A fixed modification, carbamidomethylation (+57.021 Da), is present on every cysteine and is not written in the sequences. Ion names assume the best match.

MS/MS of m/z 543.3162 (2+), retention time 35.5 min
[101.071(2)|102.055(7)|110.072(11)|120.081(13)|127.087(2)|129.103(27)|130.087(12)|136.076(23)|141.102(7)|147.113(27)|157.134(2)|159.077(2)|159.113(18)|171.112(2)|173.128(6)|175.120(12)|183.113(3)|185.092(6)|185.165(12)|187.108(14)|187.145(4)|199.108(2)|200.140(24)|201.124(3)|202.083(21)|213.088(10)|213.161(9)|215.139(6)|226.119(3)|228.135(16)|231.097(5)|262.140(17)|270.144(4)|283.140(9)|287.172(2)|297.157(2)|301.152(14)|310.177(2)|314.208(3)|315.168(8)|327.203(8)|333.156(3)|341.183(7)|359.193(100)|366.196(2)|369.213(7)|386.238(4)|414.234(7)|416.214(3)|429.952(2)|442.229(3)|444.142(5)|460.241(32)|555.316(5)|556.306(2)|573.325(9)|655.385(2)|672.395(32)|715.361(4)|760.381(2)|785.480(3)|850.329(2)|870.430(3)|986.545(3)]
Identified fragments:
129.103,y1-H2O+
130.087,y1-NH3+
147.113,y1+
159.113,a2+
171.112,internal TP-CO
185.092,internal PD-CO
185.165,internal IV-CO
187.108,b2+
187.145,internal LT-CO
199.108,internal TP
200.140,internal NI-CO
202.083,internal SN
213.088,internal PD
213.161,internal IV
215.139,internal LT
228.135,internal NI
262.140,y2+
283.140,b3-H2O+
297.157,internal SNI-H2O
301.152,b3+
314.208,internal VLT
315.168,internal SNI
327.203,internal NIV
341.183,y3-H2O+
359.193,y3+
386.238,a4+
414.234,b4+
442.229,y4-H2O+
460.241,y4+
555.316,y5-H2O+
573.325,y5+
672.395,y6+
785.480,y7+
986.545,y9+
Matches:
1. VSNIVLTPDK, probability 99%
Calculated monoisotopic mass: 1084.6128 Da; Share of listed intensity explained: 77%; Order taken from the database: none

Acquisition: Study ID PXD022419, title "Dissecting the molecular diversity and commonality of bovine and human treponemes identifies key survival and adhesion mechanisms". Sample conditions: material: cell pellet. Peptides were generated by digestion with trypsin. The experiment used Q Exactive as its mass spectrometer.